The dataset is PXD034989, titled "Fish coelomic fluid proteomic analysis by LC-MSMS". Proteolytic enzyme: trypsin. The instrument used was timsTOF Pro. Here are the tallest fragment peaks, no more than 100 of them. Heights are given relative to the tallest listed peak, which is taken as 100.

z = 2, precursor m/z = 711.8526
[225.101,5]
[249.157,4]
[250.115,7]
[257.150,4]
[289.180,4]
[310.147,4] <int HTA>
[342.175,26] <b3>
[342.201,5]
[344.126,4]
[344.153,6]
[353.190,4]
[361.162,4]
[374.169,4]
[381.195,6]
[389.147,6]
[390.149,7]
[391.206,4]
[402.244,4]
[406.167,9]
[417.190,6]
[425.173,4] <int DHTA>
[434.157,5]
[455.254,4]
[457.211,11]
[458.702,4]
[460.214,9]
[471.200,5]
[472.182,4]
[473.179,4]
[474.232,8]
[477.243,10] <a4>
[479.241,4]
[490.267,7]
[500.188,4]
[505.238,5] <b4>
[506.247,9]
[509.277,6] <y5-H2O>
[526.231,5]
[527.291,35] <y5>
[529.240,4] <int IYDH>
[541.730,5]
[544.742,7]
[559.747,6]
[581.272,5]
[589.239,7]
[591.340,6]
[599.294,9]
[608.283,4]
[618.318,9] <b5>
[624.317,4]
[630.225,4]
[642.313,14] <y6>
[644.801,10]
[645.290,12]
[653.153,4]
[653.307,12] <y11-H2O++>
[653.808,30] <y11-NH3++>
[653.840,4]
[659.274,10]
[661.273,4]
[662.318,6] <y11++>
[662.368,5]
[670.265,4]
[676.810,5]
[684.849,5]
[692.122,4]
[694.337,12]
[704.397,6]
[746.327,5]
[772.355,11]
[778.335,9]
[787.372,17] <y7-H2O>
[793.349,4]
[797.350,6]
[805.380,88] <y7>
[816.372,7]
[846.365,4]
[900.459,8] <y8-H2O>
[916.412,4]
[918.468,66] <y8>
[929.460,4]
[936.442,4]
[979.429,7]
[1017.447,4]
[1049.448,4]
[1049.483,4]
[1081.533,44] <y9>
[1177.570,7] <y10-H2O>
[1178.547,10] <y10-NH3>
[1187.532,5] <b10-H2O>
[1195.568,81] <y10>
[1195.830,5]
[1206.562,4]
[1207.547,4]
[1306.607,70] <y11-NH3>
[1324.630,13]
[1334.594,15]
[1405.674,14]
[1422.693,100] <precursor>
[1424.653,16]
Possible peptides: {"VQNYIYDHTAAK": "high"}
Formula: C64H95N17O20
Calculated monoisotopic mass: 1421.6939 Da
Precursor mass error: -2.3 ppm
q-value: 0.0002
Protein: Vitellogenin-like (LOC113039913, A0A6P6J7D4)
Location: 1348-1359
Precursor neutral mass: 1421.691 Da
Residues the ladder does not order: H8-K12